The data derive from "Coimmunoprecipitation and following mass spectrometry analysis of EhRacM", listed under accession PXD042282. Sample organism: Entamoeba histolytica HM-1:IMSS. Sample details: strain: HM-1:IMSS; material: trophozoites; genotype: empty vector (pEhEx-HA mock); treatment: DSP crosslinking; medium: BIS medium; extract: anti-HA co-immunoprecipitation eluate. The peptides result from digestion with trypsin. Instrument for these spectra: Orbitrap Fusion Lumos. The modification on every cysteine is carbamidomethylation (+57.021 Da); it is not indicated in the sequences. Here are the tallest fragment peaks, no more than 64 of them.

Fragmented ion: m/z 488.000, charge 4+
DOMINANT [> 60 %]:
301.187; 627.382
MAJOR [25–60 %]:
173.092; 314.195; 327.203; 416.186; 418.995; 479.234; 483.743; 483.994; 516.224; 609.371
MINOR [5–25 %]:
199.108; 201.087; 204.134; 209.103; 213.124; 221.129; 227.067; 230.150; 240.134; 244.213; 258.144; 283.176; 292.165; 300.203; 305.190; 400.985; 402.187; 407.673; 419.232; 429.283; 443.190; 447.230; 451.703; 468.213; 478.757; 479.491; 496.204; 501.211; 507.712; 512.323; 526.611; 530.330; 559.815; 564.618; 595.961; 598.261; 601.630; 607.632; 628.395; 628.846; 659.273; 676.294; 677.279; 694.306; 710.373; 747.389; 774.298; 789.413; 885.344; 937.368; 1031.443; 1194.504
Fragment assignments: 204.134 is y2 +GK | 301.187 is y3 +P | 429.283 is y4 +K | 530.330 is y5 +T | 627.382 is y6 +P | 314.195 is y6 2+ | 559.815 is y10 2+ | 419.232 is y11 3+ +H | 564.618 is y15 3+ | 607.632 is y16 3+ +E | 258.144 is b2 +KE | 694.306 is b6 | 416.186 is b7 2+ +H | 451.703 is b8 2+ +A | 1031.443 is b9 +E | 516.224 is b9 2+ | 1194.504 is b10 +Y | 601.630 is b16 3+ | 283.176 is y3-H2O | 512.323 is y5-H2O | 609.371 is y6-H2O | 305.190 is y6-H2O 2+ | 240.134 is b2-H2O | 676.294 is b6-H2O | 677.279 is b6-NH3 | 407.673 is b7-NH3 2+ | 443.190 is b8-NH3 2+ | 507.712 is b9-NH3 2+ | 230.150 is a2 | 483.743 is prec-NH3 4+ | 173.092 is internal AE-CO | 199.108 is internal PT | 201.087 is internal AE | 209.103 is internal HA | 292.165 is internal YK | 327.203 is internal KPT | 501.211 is internal YHAE | 483.994 is prec-NH3 4+ isotope
Sequences that fit:
1) KEDGTYHAEYKPTKPGK (very high, 99%)
Matched intensity: 70%
Backbone bonds with an ion: 13 of 16
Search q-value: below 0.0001
Protein's organism: Entamoeba histolytica
Precursor neutral mass: 1947.971 Da
Order not shown by the fragments: D3-Y6